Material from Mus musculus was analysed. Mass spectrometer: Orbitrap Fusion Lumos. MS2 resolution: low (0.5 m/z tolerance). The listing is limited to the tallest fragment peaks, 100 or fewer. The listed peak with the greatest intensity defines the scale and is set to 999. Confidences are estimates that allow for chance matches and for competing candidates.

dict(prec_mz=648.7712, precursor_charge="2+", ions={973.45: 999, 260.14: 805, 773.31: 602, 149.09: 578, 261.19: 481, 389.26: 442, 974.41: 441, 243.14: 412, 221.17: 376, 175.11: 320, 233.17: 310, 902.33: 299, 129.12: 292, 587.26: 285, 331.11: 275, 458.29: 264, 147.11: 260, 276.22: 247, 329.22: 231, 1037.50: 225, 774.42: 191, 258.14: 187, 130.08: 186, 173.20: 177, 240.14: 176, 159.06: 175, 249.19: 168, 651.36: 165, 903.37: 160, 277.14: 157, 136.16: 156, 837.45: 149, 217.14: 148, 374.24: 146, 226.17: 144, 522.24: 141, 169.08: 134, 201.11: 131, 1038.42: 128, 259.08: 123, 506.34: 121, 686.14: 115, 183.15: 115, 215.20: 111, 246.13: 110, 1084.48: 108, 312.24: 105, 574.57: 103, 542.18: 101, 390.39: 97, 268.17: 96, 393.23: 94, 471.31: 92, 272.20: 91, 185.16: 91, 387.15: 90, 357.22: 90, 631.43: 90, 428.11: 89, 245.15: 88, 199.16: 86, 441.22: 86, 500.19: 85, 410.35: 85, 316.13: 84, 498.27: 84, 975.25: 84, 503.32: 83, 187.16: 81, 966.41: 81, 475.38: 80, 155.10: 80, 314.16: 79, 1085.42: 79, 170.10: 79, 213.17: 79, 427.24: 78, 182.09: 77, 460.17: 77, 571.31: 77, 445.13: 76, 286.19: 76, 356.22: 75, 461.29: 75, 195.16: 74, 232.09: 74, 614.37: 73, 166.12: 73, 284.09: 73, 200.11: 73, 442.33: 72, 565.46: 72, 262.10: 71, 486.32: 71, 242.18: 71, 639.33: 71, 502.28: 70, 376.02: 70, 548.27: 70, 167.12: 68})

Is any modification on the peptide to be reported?
Yes: oxidation on M8.

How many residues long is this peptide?
10 residues.

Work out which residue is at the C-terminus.
R = arginine.

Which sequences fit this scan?
1. MQAEWEEM(+15.99)AR: 99%

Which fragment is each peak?
159.06 -> immonium W | 175.11 -> y1+ | 232.09 -> a2+ | 242.18 -> b2-H2O+ | 243.14 -> b2-NH3+ | 246.13 -> y2+ | 260.14 -> b2+ | 314.16 -> b3-NH3+ | 331.11 -> b3+ | 393.23 -> y3+ | 460.17 -> b4+ | 522.24 -> y4+ | 651.36 -> y5+ | 837.45 -> y6+ | 966.41 -> y7+ | 1037.50 -> y8+ | 1038.42 -> y8+ isotope

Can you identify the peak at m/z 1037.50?
m/z 1037.50 is labelled y8+, which refers to the last 8 residues (AEWEEMAR), charge 1+.